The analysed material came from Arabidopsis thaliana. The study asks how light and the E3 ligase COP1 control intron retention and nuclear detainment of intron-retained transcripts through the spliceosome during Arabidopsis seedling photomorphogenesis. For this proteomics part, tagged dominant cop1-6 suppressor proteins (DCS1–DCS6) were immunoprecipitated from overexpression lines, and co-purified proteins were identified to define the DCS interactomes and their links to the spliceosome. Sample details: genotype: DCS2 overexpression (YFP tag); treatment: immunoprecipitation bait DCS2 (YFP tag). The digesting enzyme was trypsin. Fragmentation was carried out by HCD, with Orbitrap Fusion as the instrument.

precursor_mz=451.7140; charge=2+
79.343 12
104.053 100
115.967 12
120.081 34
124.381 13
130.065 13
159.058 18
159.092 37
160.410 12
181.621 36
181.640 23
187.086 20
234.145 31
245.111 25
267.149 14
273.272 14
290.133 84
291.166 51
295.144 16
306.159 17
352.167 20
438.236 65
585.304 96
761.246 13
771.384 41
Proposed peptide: MWFFGSK 99%
Mods: none
Precursor error: -2.4 ppm
Explained intensity: 72%
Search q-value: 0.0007
Residues whose order the peaks leave open: S6-K7
Peaks accounted for:
104.053 immonium M
120.081 immonium F
159.092 immonium W
234.145 y2
267.149 int. FF-CO
290.133 a2
291.166 y3
295.144 int. FF
352.167 int. FFG
438.236 y4
585.304 y5
771.384 y6